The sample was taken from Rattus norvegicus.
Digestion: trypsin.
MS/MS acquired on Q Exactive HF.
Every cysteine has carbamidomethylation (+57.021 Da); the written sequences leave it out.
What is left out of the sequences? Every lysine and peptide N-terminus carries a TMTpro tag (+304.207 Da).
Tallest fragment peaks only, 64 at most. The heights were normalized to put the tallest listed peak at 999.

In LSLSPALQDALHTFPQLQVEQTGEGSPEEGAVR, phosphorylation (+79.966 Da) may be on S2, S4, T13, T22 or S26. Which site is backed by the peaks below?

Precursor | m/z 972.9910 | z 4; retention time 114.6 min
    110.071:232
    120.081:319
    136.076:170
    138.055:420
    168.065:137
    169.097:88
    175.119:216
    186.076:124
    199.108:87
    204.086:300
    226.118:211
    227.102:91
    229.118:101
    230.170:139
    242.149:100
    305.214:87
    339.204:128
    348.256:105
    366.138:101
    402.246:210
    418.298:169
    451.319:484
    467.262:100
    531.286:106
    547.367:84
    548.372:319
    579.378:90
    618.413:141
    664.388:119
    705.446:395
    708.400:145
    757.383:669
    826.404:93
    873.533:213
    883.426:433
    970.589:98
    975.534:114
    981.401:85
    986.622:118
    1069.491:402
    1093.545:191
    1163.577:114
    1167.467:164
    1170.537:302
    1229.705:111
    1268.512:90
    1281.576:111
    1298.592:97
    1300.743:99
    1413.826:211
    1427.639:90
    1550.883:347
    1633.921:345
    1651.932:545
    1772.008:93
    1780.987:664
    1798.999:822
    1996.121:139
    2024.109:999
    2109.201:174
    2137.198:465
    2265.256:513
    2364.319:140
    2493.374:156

Ion evidence (y9 at 981.401 and y11 at 1167.467) fits S26, not T22. Localization to S26 is in line with b13 at 1651.932, b14 at 1798.999 and b16 at 2024.109; localization to T13 is not. Take b13 at 1651.932, b14 at 1798.999 and b16 at 2024.109: this evidence fits S26 and not S4. S26 is the site: LSLSPALQDALHTFPQLQVEQTGEGS(+79.97)PEEGAVR.

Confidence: 99%
Peak annotations:
- b16, 2024.11
- b14, 1799.00
- y7, 757.38
- b14-H2O, 1780.99
- b13, 1651.93
- b18, 2265.26
- b17, 2137.20
- y9-H3PO4, 883.43
- y11-H3PO4, 1069.49
- b4, 705.45
- b12, 1550.88
- b13-H2O, 1633.92
- imm F, 120.08
- y12-H3PO4, 1170.54
- imm H, 110.07
- y1, 175.12
- b6, 873.53
- internal-PQ, 226.12
- b11, 1413.83
- y4, 402.25
- a17, 2109.20
- b1, 418.30
- y11, 1167.47
- b20, 2493.37
- b3, 618.41
- b19, 2364.32
- a16, 1996.12
- internal-PQL, 339.20
- b7, 986.62
- b9, 1229.71
- y5, 531.29
- internal-VE, 229.12
- internal-PQLQ, 467.26
- internal-LQ, 242.15
- b10, 1300.74
- y13-H3PO4, 1298.59
- y8-H3PO4, 826.40
- internal-PE, 227.10
- y14-H3PO4, 1427.64
- y12, 1268.51
- internal-PA, 169.10
- intact tag, 305.21
- internal-PE-CO, 199.11
- y9, 981.40